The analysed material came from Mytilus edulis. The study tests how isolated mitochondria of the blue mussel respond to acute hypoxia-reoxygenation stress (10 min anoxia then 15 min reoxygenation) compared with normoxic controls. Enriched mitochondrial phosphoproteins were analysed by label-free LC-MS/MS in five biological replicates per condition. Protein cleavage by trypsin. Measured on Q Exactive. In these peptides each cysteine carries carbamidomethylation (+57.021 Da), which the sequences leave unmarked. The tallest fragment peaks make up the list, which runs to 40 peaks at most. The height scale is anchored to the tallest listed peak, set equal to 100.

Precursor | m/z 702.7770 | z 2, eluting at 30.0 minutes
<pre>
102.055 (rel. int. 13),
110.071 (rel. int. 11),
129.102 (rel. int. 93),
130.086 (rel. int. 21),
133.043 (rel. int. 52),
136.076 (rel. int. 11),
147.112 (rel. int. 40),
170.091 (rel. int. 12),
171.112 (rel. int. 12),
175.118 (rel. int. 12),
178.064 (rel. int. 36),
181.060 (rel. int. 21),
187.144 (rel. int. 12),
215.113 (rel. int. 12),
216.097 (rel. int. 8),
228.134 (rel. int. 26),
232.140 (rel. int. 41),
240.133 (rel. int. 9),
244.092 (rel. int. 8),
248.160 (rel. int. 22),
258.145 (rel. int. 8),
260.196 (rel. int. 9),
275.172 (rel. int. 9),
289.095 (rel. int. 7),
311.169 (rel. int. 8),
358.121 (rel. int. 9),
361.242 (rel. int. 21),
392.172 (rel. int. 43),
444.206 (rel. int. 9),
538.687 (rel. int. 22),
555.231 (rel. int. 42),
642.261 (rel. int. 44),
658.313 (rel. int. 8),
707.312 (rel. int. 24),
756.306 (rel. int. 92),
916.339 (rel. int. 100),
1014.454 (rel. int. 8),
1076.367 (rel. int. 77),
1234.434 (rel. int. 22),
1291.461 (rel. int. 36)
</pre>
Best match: LGGTCCNSYCGR
ID confidence: 99%
Elemental formula: C53H85N19O20S3; Calculated monoisotopic mass: 1403.5380 Da; Precursor error: +1.0 ppm; Neutral mass: 1403.539 Da; Order not shown by the fragments: none
Peak identities: 175.118 y1+, 232.140 y2+, 392.172 y3+, 555.231 y4+, 642.261 y5+, 756.306 y6+, 916.339 y7+, 1076.367 y8+, 538.687 y8++, 1234.434 y10+, 1291.461 y11+, 171.112 b2+, 228.134 b3+, 215.113 y2-NH3+, 311.169 b4-H2O+, 216.097 GGT internal, 133.043 immonium C(cam), 136.076 immonium Y